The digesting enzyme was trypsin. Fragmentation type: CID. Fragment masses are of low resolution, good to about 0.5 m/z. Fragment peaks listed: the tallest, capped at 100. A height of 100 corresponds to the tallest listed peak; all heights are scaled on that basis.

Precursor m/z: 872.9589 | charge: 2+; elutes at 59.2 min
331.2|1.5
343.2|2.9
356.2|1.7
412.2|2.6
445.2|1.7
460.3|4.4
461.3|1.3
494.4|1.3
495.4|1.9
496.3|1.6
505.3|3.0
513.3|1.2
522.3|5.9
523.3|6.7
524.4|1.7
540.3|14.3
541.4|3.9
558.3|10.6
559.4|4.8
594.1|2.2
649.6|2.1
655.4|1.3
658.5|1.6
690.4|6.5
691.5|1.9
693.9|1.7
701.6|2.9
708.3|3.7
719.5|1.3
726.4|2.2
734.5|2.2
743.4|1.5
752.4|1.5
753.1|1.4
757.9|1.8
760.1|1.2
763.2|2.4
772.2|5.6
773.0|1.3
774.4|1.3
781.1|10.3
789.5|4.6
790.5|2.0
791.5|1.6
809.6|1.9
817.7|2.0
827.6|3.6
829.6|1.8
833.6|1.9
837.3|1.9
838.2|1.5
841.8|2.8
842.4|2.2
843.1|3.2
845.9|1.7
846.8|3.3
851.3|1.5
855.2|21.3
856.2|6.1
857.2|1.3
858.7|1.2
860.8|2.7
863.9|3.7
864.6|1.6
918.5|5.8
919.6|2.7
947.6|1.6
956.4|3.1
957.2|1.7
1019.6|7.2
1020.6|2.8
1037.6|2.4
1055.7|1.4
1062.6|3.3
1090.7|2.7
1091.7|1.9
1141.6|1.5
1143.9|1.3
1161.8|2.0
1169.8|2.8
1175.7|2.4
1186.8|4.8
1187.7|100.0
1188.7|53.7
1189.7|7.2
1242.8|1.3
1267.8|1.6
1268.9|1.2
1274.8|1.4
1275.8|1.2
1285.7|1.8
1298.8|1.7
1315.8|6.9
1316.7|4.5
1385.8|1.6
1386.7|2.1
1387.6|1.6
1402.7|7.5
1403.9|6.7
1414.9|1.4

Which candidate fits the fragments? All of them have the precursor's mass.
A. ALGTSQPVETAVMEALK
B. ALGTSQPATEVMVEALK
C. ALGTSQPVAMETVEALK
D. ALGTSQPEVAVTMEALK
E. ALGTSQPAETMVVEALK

The answer is B.

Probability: 99%
Ions assigned:
1187.7  y11
1188.7  y11 isotope
540.3  b6-H2O
558.3  b6
781.1  y15 2+
1402.7  y13
1019.6  y9
1315.8  y12
1403.9  y13 isotope
690.4  y6
918.5  y8
559.4  y5
1186.8  b12
789.5  y7
1316.7  y12 isotope
460.3  y4
827.6  b9
343.2  b4
1020.6  y9 isotope
919.6  y8 isotope
1090.7  y10
412.2  b5-H2O
1037.6  b11-H2O
726.4  b8
790.5  y7 isotope
691.5  y6 isotope
1091.7  y10 isotope
461.3  y4 isotope